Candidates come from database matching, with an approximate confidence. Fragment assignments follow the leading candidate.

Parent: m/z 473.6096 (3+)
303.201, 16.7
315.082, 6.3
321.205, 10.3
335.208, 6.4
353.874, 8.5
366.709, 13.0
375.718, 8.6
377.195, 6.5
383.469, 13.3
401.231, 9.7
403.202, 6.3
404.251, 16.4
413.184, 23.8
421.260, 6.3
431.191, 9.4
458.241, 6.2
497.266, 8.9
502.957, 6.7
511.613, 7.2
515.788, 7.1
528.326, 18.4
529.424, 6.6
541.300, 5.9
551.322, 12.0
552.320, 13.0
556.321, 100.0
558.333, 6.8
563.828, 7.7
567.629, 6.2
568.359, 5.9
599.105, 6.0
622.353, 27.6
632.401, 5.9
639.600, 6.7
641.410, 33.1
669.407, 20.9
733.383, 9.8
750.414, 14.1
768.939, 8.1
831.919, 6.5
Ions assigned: 303.20 -> y3 +VGK, 404.25 -> y4 +T, 551.32 -> y5 +F, 622.35 -> y6 +A, 750.41 -> y7 +Q, 375.72 -> y7^2+, 556.32 -> b6, 669.41 -> b7 +I, 335.21 -> b7^2+, 733.38 -> y7-NH3, 366.71 -> y7-H2O^2+, 528.33 -> a6, 641.41 -> a7
Hits:
1. GRAITGIQAFTVGK [fairly confident]
PTMs: none; Chemical formula: C63H107N19O18; Error: +2.0 ppm; Share of listed intensity explained: 57%; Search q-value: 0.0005; From protein: Glutaryl-CoA dehydrogenase, mitochondrial (Gcdh, Q60759); Stretches of unproven order: G1-G6, V12-K14

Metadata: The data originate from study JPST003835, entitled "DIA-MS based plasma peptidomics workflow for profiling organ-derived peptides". Sample: Mus musculus. Sample conditions: material: pancreas; extract: endogenous peptide extract. Was there a digestion step? No, the peptides were measured without protease treatment. Mass spectrometer used: timsTOF HT.